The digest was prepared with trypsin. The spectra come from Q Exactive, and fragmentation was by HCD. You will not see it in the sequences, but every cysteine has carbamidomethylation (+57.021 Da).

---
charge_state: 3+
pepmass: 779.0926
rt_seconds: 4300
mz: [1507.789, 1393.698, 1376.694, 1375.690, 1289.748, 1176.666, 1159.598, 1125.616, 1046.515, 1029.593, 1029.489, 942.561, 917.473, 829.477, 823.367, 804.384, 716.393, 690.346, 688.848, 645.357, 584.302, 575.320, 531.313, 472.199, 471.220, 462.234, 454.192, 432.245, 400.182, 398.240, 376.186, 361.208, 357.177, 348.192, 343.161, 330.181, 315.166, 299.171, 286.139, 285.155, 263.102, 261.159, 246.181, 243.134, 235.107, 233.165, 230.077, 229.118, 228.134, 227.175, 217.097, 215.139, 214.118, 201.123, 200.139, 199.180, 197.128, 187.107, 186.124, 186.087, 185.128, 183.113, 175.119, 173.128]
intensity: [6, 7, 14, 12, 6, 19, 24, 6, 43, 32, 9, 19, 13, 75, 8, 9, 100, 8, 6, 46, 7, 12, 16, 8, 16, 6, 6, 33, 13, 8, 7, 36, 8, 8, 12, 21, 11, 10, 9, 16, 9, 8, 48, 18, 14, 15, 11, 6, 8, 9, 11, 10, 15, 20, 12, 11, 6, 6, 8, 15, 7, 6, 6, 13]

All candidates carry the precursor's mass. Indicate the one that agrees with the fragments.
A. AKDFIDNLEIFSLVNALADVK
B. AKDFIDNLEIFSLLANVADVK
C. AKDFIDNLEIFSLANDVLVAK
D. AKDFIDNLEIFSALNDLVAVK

It is B, AKDFIDNLEIFSLLANVADVK. Matched ions (b and y): 18 for A, 21 for B, 15 for C and 15 for D.

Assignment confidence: almost certain, 99%
Fragment matches:
- 173.13: int. SL-CO
- 183.11: b_2-NH3
- 185.13: int. LA
- 186.09: int. AN
- 186.12: int. NV-CO
- 199.18: int. LL-CO
- 200.14: b_2
- 201.12: int. SL
- 214.12: int. NV
- 215.14: int. LE-CO
- 217.10: int. FS-H2O
- 227.18: int. LL
- 228.13: int. NL
- 229.12: int. ID
- 230.08: int. DN
- 233.17: int. FI-CO
- 235.11: int. FS
- 243.13: int. LE
- 246.18: y_2
- 261.16: int. FI
- 263.10: int. DF
- 285.16: int. ANV
- 286.14: int. VAD
- 299.17: int. LAN
- 315.17: b_3
- 330.18: int. IFS-H2O
- 343.16: int. IDN
- 348.19: int. IFS
- 357.18: int. NLE
- 361.21: y_3
- 376.19: int. DFI
- 398.24: int. LANV
- 400.18: int. NVAD
- 432.25: y_4
- 462.23: b_4
- 531.31: y_5
- 575.32: b_5
- 645.36: y_6
- 690.35: b_6
- 716.39: y_7
- 804.38: b_7
- 829.48: y_8
- 917.47: b_8
- 942.56: y_9
- 1029.49: b_9-NH3
- 1029.59: y_10
- 1046.52: b_9
- 1159.60: b_10
- 1176.67: y_11
- 1289.75: y_12
- 1375.69: b_12-H2O
- 1376.69: b_12-H2O iso1
- 1393.70: b_12